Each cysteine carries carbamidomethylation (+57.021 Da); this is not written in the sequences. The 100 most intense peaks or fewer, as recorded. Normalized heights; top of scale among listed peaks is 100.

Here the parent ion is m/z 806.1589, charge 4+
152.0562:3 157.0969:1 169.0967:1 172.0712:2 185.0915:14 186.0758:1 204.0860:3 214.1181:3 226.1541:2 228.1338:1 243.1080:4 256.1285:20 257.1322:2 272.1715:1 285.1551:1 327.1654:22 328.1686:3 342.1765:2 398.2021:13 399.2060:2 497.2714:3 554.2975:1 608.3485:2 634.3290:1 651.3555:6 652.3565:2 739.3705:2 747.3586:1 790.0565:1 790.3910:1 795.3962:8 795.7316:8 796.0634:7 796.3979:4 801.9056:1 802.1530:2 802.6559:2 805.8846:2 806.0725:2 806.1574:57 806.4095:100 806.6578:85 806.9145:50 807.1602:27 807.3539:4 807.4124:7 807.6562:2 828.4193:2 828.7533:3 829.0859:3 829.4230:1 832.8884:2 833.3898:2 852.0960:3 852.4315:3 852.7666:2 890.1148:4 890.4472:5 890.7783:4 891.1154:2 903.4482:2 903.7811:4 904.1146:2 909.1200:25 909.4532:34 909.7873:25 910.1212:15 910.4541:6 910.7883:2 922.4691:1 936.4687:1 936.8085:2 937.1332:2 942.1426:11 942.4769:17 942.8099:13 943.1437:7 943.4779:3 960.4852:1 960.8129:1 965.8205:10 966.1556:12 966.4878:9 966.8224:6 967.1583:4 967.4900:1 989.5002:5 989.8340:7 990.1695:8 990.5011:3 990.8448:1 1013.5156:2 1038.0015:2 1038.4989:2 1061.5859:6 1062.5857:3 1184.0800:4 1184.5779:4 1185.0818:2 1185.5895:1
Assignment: (+42.01)-AAAAAVGNAVPCGARPCGVRPDGQPKPGPQPR, very high
PTMs: acetylation on the N-terminus; Chemical formula: C135H221N47O41S2; Calculated monoisotopic mass: 3220.6095 Da; Precursor mass error: -0.9 ppm; Observed mass: 3220.606 Da
Identified fragments:
- y(2), 272.17
- y(6), 651.36
- y(10), 1061.59
- y(22)^3+, 795.40
- y(23)^3+, 828.42
- y(24)^3+, 852.10
- y(27)^3+, 942.14
- y(28)^3+, 965.82
- y(29)^3+, 989.50
- b(2), 185.09
- b(3), 256.13
- b(4), 327.17
- b(5), 398.20
- b(6), 497.27
- b(7), 554.30
- b(9), 739.37
- b(27)^3+, 890.11
- b(28)^3+, 909.12
- y(6)-NH3, 634.33
- y(22)-NH3^2+, 1184.08
- a(2), 157.10
- a(3), 228.13
- prec-NH3^4+, 801.91
- prec^4+, 806.16
- int(GN), 172.07
- int(AAA), 214.12
- int(PK), 226.15
- int(GNA), 243.11
- int(NAV), 285.16
- int(AVGN), 342.18
- b(3) isotope, 257.13
- b(4) isotope, 328.17
- b(5) isotope, 399.21
- y(6) isotope, 652.36
- y(22)^3+ isotope, 795.73
- y(22)^3+ 2nd isotope, 796.06
- y(22)^3+ 3rd isotope, 796.40
- prec-NH3^4+ isotope, 802.15
- prec^4+ isotope, 806.41
- prec^4+ 2nd isotope, 806.66
- prec^4+ 3rd isotope, 806.91
- y(23)^3+ isotope, 828.75
- y(23)^3+ 2nd isotope, 829.09
- y(23)^3+ 3rd isotope, 829.42
- y(24)^3+ isotope, 852.43
- y(24)^3+ 2nd isotope, 852.77
- b(27)^3+ isotope, 890.45
- b(27)^3+ 2nd isotope, 890.78
- b(27)^3+ 3rd isotope, 891.12
- b(28)^3+ isotope, 909.45
- b(28)^3+ 2nd isotope, 909.79
- b(28)^3+ 3rd isotope, 910.12
- y(27)^3+ isotope, 942.48
- y(27)^3+ 2nd isotope, 942.81
- y(27)^3+ 3rd isotope, 943.14
- y(28)^3+ isotope, 966.16
- y(28)^3+ 2nd isotope, 966.49
- y(28)^3+ 3rd isotope, 966.82
- y(29)^3+ isotope, 989.83
- y(29)^3+ 2nd isotope, 990.17
- y(29)^3+ 3rd isotope, 990.50
- y(10) isotope, 1062.59
- y(22)-NH3^2+ isotope, 1184.58
- y(22)-NH3^2+ 2nd isotope, 1185.08
- y(22)-NH3^2+ 3rd isotope, 1185.59

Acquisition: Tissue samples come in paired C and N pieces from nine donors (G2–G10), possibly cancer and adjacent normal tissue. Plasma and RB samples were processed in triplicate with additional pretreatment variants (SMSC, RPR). The digesting enzyme was trypsin. Fragmentation type: HCD.